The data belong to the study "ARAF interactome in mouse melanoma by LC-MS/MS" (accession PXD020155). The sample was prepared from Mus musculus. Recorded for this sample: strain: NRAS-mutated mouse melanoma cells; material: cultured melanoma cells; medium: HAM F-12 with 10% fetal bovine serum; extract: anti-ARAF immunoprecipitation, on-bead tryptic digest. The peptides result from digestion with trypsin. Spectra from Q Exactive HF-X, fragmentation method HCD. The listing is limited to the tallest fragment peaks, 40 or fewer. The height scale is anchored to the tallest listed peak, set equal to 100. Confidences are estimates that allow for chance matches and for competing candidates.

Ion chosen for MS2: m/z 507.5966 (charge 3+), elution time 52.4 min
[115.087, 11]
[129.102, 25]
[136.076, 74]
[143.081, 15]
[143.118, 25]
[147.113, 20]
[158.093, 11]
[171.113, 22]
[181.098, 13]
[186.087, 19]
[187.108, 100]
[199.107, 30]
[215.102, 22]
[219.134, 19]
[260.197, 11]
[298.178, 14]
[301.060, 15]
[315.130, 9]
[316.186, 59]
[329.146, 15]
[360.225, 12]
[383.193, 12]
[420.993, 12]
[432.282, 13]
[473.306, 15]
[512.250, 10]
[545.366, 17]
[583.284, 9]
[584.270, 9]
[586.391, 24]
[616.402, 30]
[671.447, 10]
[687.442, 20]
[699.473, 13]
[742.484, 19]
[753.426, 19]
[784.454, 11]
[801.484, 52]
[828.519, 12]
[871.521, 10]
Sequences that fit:
  YQDVYVELNHIK: 0.90
Mods: none
Formula: C70H105N17O21
Calculated mass: 1519.7671 Da
Error: +0.6 ppm
Share of listed intensity explained: 17%
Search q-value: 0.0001
Protein match: TRIO and F-actin-binding protein (Triobp, Q99KW3)
Measured neutral mass: 1519.768 Da
Order not fixed by the main ion series: Y1-V6, E7-H10
Assignments: 136.076 [imm. Y] | 129.102 [y1-H2O] | 147.113 [y1] | 753.426 [y6] | 260.197 [y2]